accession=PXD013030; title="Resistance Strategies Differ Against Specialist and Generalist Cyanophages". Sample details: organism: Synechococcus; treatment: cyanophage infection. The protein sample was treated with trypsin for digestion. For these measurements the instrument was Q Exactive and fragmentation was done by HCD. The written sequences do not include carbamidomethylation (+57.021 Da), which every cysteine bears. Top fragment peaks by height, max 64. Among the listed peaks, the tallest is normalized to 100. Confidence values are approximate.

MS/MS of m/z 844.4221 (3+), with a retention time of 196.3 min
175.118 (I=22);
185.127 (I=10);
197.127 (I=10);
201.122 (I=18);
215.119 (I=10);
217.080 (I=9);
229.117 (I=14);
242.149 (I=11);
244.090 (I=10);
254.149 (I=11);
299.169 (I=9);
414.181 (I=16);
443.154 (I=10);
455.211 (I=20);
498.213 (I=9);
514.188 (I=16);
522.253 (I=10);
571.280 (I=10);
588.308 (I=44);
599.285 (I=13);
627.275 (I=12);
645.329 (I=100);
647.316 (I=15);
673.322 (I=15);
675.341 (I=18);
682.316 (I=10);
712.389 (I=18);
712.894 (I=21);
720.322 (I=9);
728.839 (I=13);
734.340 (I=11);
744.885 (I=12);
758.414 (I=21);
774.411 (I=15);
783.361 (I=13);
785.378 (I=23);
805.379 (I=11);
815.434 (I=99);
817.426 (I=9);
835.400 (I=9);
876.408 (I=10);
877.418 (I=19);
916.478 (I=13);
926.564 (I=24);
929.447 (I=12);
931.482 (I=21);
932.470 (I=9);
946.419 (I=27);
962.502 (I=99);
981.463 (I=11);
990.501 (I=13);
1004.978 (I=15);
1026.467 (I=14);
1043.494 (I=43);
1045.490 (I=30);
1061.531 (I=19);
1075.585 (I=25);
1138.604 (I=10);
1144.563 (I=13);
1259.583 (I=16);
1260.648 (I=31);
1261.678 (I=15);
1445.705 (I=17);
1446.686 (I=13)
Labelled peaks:
m/z 175.118: y(1)
m/z 588.308: y(5)
m/z 645.329: y(6)
m/z 758.414: y(7)
m/z 815.434: y(8)
m/z 962.502: y(9)
m/z 1075.585: y(10)
m/z 1260.648: y(12)
m/z 744.885: y(14)++
m/z 229.117: b(2)
m/z 929.447: b(8)
m/z 1043.494: b(9)
m/z 522.253: b(9)++
m/z 728.839: b(13)++
m/z 785.378: b(14)++
m/z 571.280: y(5)-NH3
m/z 1026.467: b(9)-NH3
m/z 720.322: b(13)-NH3++
m/z 201.122: a(2)
m/z 217.080: int(DT)
m/z 242.149: int(QL)
m/z 299.169: int(GQL)
m/z 414.181: int(PMGQ)
Suggested sequence: IDTEKDINNPMGQLFGLGPSTQR
Conf.: very high, 99%
Could also be: n/a
Modifications: none
Chemical formula: C108H175N31O37S
Calculated monoisotopic mass: 2530.2486 Da
Precursor mass error: -1.6 ppm
Bond coverage: 11 of 22
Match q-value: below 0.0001
Measured neutral mass: 2530.244 Da